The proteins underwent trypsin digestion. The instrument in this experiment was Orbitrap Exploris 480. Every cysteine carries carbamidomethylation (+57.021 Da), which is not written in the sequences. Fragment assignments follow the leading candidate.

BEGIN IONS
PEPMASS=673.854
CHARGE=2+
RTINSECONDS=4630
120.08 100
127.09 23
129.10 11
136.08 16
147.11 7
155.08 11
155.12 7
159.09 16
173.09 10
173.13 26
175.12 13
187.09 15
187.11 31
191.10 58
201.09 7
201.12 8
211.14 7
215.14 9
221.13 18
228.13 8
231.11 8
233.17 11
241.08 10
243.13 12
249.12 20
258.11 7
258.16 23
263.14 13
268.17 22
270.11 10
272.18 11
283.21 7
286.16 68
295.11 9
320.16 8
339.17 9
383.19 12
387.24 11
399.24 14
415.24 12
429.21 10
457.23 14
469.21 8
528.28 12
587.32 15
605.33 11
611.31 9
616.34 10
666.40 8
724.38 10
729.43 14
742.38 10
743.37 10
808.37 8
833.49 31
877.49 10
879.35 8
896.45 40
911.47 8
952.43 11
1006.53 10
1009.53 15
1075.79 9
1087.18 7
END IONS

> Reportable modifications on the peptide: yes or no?
Negative.

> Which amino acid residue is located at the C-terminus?
Alanine (A).

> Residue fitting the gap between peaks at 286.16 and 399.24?
With a residue mass of 113.08, leucine or isoleucine (L/I) matches the gap of 113.08.

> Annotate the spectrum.
191.10 -> y2 +TA | 605.33 -> y6 | 286.16 -> b2 +VW | 399.24 -> b3 +I | 528.28 -> b4 +E | 742.38 -> b6 +VD | 896.45 -> b8 +PG | 1009.53 -> b9 +L | 173.09 -> y2-H2O | 320.16 -> y3-H2O | 587.32 -> y6-H2O | 258.16 -> a2 | 127.09 -> internal PG-CO | 155.08 -> internal PG | 215.14 -> internal IE-CO | 221.13 -> internal FT-CO | 231.11 -> internal FT-H2O | 243.13 -> internal IE | 249.12 -> internal FT | 268.17 -> internal PGL | 270.11 -> internal DPG | 383.19 -> internal DPGL | 415.24 -> internal PGLF | 429.21 -> internal WIE | 457.23 -> internal IEVD | 120.08 -> imm. F | 159.09 -> imm. W

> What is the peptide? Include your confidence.
VWIEVDPGLFTA
Match confidence: firm

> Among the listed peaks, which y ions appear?
y2 and y6.